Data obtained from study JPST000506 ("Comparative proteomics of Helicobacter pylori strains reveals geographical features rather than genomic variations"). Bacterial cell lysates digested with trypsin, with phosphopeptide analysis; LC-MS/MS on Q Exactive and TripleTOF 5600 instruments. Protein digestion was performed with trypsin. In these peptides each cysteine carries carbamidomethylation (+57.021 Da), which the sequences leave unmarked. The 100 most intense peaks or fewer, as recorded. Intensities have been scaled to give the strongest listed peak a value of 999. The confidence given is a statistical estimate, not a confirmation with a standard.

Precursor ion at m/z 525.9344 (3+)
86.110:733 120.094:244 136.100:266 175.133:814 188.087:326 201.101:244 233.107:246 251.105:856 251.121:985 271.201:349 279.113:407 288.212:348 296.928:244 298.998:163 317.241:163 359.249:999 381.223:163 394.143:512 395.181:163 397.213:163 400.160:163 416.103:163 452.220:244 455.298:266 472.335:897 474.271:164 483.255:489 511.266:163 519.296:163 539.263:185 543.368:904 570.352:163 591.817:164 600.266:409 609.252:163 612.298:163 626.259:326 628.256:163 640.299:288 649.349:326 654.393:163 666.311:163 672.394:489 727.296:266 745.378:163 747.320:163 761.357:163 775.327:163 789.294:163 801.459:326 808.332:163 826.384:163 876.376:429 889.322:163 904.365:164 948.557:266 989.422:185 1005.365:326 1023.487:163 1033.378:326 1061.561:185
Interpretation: DYDVLFEEAIALR with a sodium ion in place of a proton (+21.982 Da) (unlocalised)
Confidence in the match: very likely, 90%
Measured neutral mass: 1574.781 Da
Peak assignments:
* 251.105 = a2
* 288.212 = y2
* 359.249 = y3
* 416.103 = b3
* 455.298 = y4-17
* 472.335 = y4
* 543.368 = y5
* 600.266 = a5
* 628.256 = b5
* 649.349 = y11(2+)
* 654.393 = y6-18
* 672.394 = y6
* 775.327 = b6
* 801.459 = y7
* 876.376 = a7
* 904.365 = b7
* 1033.378 = b8
* 1061.561 = y9